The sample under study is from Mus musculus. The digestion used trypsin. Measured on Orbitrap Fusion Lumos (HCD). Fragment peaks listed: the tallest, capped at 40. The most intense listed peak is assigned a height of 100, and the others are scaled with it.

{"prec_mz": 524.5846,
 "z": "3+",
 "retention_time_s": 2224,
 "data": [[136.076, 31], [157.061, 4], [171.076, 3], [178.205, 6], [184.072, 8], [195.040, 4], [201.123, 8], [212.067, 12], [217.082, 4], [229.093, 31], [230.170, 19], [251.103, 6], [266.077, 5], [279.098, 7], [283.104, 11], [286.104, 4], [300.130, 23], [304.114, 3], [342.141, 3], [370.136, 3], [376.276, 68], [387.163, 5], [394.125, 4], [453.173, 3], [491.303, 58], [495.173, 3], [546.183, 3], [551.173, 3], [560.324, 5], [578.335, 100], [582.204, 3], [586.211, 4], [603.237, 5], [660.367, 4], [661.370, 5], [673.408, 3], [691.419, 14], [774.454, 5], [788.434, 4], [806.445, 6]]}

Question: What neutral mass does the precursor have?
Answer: Multiplying (m/z − 1.00728) by 3 gives a neutral mass of 1570.732 Da.

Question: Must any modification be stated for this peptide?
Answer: Yes, it carries a TMT 6/10/11-plex tag on K12.

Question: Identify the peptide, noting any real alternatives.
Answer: NNASTDYDLSDK[TMT6plex] [99%]

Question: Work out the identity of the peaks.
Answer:
- 136.076: immonium Y
- 201.123: int LS
- 212.067: b2-17
- 217.082: int TD
- 229.093: b2
- 230.170: whole tag
- 251.103: int DY-28
- 279.098: int DY
- 283.104: b3-17
- 286.104: int STD-18
- 300.130: b3
- 304.114: int STD
- 370.136: b4-17
- 376.276: y1
- 387.163: b4
- 394.125: int DYD
- 491.303: y2
- 495.173: int TDYD
- 560.324: y3-18
- 578.335: y3
- 586.211: b6-17
- 603.237: b6
- 673.408: y4-18
- 691.419: y4
- 788.434: y5-18
- 806.445: y5